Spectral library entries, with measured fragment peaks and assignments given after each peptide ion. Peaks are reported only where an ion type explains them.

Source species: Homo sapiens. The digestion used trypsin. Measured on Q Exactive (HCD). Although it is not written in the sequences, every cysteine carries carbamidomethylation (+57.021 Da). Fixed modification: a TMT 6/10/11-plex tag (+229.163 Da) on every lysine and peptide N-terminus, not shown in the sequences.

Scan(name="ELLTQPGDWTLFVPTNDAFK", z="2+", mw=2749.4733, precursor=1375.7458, peaks={230.171: (4152, "cleaved tag"), 270.109: (995, "PGD internal"), 331.218: (1476, "a1"), 359.214: (6230, "b1"), 376.276: (3071, "y1"), 428.176: (220, "PTND internal"), 444.304: (1701, "a2"), 456.188: (804, "PGDW internal"), 472.298: (7275, "b2"), 523.344: (2717, "y2"), 557.389: (1223, "a3"), 585.383: (5966, "b3"), 594.382: (5576, "y3"), 658.435: (745, "a4"), 668.421: (1810, "b4-H2O"), 670.320: (373, "PGDWTL internal"), 686.430: (4519, "b4"), 709.409: (1211, "y4"), 786.493: (1023, "a5"), 796.476: (2507, "b5-H2O"), 814.489: (5268, "b5"), 823.450: (406, "y5"), 951.541: (264, "b7-NH3"), 1003.539: (354, "y7-H2O"), 1021.553: (9999, "y7"), 1083.593: (2044, "b8"), 1120.622: (1590, "y8"), 1267.695: (933, "y9"), 1353.698: (330, "b10-NH3"), 1370.722: (365, "b10"), 1481.831: (347, "y11"), 1630.864: (398, "b12"), 1729.939: (323, "b13")})
Match probability: 0.99

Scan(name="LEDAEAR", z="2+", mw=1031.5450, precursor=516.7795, peaks={157.108: (155, "y1-H2O"), 158.092: (2291, "y1-NH3"), 175.119: (6035, "y1"), 187.071: (156, "DA internal"), 201.087: (403, "AE internal"), 229.130: (1881, "y2-NH3"), 230.170: (6169, "cleaved tag"), 245.077: (188, "ED internal"), 246.156: (9999, "y2"), 315.260: (1255, "a1"), 316.114: (406, "EDA internal"), 343.254: (1573, "b1"), 375.199: (173, "y3"), 429.209: (190, "y4-NH3"), 444.302: (509, "a2"), 446.236: (5421, "y4"), 472.297: (1432, "b2"), 543.253: (142, "y5-H2O"), 544.238: (146, "y5-NH3"), 561.264: (1166, "y5"), 587.324: (7934, "b3"), 630.365: (361, "a4"), 658.361: (3515, "b4"), 690.306: (1154, "y6"), 759.408: (2185, "a5"), 787.403: (4975, "b5"), 830.447: (162, "a6"), 858.437: (623, "b6")})
Match probability: 0.99

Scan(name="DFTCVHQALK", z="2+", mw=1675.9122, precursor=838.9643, peaks={133.043: (613, "immonium C(cam)"), 230.170: (9999, "cleaved tag"), 266.124: (765, "HQ internal"), 345.196: (5774, "b1"), 376.275: (8424, "y1"), 464.269: (1164, "a2"), 489.359: (2845, "y2"), 492.265: (2965, "b2"), 495.239: (945, "b6++"), 560.397: (7632, "y3"), 565.315: (980, "a3"), 593.313: (3407, "b3"), 594.788: (1252, "b8++"), 670.444: (1003, "y4-H2O"), 688.454: (4132, "y4"), 725.349: (4083, "a4"), 753.341: (7611, "b4"), 824.419: (3980, "a5"), 825.511: (5522, "y5"), 829.951: (992, "prec-H2O++"), 852.418: (5063, "b5"), 924.581: (1232, "y6"), 961.477: (1619, "a6"), 989.471: (3258, "b6"), 1117.529: (3447, "b7"), 1185.662: (999, "y8"), 1188.561: (1659, "b8")})
Match probability: 0.99

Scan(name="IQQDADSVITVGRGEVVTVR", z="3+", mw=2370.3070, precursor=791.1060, peaks={158.092: (1240, "y1-NH3"), 173.128: (1486, "TV-CO internal"), 175.119: (8618, "y1"), 201.124: (859, "TV internal"), 230.170: (9999, "cleaved tag"), 257.160: (1184, "y2-NH3"), 274.187: (764, "y2"), 315.259: (3648, "a1"), 343.254: (4910, "b1"), 443.318: (798, "a2"), 471.313: (3719, "b2"), 573.373: (2168, "y5"), 586.841: (744, "y11++"), 599.372: (1441, "b3"), 643.383: (723, "y12++"), 714.397: (4764, "b4"), 727.428: (907, "y14-H2O++"), 736.432: (9314, "y14++"), 759.436: (3239, "y7"), 785.103: (689, "prec-H2O+++"), 785.435: (3242, "b5"), 806.946: (882, "b13++"), 829.464: (4674, "y16++"), 886.978: (1543, "y17++"), 899.978: (2436, "b15++"), 900.462: (5652, "b6"), 949.512: (2140, "b16++"), 951.004: (1808, "y18++"), 955.530: (4542, "y9-NH3"), 969.481: (1970, "b7-H2O"), 987.491: (3314, "b7"), 999.044: (949, "b17++"), 1006.031: (833, "y19-H2O++"), 1006.524: (1881, "y19-NH3++"), 1015.037: (2997, "y19++"), 1040.566: (1182, "b18-H2O++"), 1049.569: (1427, "b18++"), 1054.602: (1588, "y10-NH3"), 1058.568: (757, "a8"), 1068.550: (1248, "b8-H2O"), 1086.562: (3345, "b8"), 1155.645: (3881, "y11-NH3"), 1268.732: (2098, "y12-NH3"), 1454.837: (660, "y14-NH3")})
Match probability: 0.99

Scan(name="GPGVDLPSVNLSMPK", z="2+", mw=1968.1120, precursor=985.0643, peaks={155.082: (191, "PG internal"), 230.170: (5082, "cleaved tag"), 259.197: (519, "a1"), 287.192: (1455, "b1"), 369.177: (667, "PGVD internal"), 376.276: (1814, "y1"), 398.203: (715, "PSVN internal"), 441.268: (1034, "b3"), 473.329: (9999, "y2"), 482.261: (154, "PGVDL internal"), 511.288: (219, "PSVNL internal"), 512.340: (1307, "a4"), 540.336: (986, "b4"), 604.368: (1242, "y3"), 655.362: (9311, "b5"), 673.396: (166, "y4-H2O"), 691.401: (1454, "y4"), 740.451: (523, "a6"), 768.446: (3859, "b6"), 804.489: (615, "y5"), 918.529: (919, "y6"), 952.528: (597, "b8"), 976.060: (429, "prec-H2O++"), 1023.606: (434, "a9"), 1033.585: (162, "b9-H2O"), 1051.602: (628, "b9"), 1104.624: (153, "y8"), 1165.647: (1179, "b10"), 1201.681: (1340, "y9"), 1250.735: (168, "a11"), 1278.727: (619, "b11"), 1314.766: (778, "y10"), 1347.738: (378, "b12-H2O"), 1365.763: (1027, "b12"), 1429.800: (152, "y11"), 1468.799: (169, "a13"), 1496.800: (454, "b13"), 1682.930: (160, "y14")})
Match probability: 0.99